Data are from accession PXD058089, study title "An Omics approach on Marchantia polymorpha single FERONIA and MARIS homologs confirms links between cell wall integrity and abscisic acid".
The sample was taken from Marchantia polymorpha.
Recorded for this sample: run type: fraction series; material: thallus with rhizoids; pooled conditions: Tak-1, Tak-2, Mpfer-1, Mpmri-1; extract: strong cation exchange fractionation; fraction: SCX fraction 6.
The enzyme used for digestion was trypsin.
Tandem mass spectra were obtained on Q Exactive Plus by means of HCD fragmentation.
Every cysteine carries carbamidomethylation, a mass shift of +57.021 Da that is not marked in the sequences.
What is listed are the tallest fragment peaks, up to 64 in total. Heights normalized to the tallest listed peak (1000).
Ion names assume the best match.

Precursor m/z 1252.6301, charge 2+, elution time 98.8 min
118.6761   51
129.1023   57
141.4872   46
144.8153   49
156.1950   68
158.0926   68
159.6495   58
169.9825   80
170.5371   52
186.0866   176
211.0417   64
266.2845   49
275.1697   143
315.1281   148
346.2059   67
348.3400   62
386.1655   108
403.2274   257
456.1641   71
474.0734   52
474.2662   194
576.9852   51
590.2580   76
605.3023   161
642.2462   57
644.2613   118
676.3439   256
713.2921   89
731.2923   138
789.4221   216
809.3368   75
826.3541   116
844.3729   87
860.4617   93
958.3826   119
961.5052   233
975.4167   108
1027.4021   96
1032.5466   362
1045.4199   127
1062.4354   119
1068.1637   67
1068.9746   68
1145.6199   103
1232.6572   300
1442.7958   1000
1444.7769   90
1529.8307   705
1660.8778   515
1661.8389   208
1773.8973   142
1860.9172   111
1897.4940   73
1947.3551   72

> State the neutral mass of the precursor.
From (m/z − 1.00728) × 2 we get 2503.246 Da.

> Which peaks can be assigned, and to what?
275.1697: y3 +GAK | 346.2059: y4 +A | 403.2274: y5 +G | 474.2662: y6 +A | 605.3023: y7 +M | 676.3439: y8 +A | 789.4221: y9 +L | 860.4617: y10 +A | 961.5052: y11 +T | 1032.5466: y12 +A | 1145.6199: y13 +I | 1232.6572: y14 +S | 1442.7958: y16 +PI | 1529.8307: y17 +S | 1660.8778: y18 +M | 186.0866: b2 +NA | 315.1281: b3 +E | 386.1655: b4 +A | 644.2613: b7 +SGN | 731.2923: b8 +S | 844.3729: b9 +L | 975.4167: b10 +M | 1062.4354: b11 +S | 129.1023: y1-H2O | 456.1641: b5-NH3 | 826.3541: b9-H2O | 958.3826: b10-NH3 | 1045.4199: b11-NH3 | 158.0926: a2

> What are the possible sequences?
1) NAEASGNSLMSPISIATALAMAGAGAK (0.99)

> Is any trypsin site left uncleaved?
No missed sites.